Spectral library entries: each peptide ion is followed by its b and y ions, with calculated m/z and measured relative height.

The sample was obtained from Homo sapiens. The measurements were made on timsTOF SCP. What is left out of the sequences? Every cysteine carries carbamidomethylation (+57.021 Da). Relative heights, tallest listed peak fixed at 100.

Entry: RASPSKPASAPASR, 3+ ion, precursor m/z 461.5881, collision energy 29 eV
315.178|47% = b3
378.704|48% = y8(2+)
398.227|51% = b8(2+)
412.230|24% = b4
430.241|100% = y4
477.262|59% = b10(2+)
486.267|16% = y10(2+)
499.262|30% = b5
501.278|26% = y5
588.310|10% = y6
627.357|27% = b6
659.347|34% = y7
756.400|23% = y8

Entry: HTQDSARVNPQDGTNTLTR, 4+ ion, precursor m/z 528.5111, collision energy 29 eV
276.167|98% = y2
367.172|81% = b3
389.251|85% = y3
448.223|73% = b8(2+)
482.199|100% = b4
490.298|81% = y4
505.244|48% = b9(2+)
553.771|73% = b10(2+)
604.341|50% = y5
608.799|41% = y11(2+)
675.313|66% = b12(2+)
703.824|83% = b13(2+)
705.389|71% = y6
754.348|70% = b14(2+)
762.410|59% = y7
811.369|92% = b15(2+)
877.437|35% = y8
895.438|39% = b8
1009.481|48% = b9

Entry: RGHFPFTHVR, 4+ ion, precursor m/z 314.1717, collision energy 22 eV
249.632|100% = b4(2+)
274.187|33% = y2
351.189|36% = b3
411.246|36% = y3
498.257|42% = b4
512.294|57% = y4
540.280|23% = b9(2+)
595.310|5% = b5
659.362|64% = y5
756.415|20% = y6

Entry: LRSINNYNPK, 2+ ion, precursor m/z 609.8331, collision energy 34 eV
244.166|79% = y2
358.208|71% = y3
521.272|88% = y4
698.394|73% = b6
861.458|100% = b7
975.501|67% = b8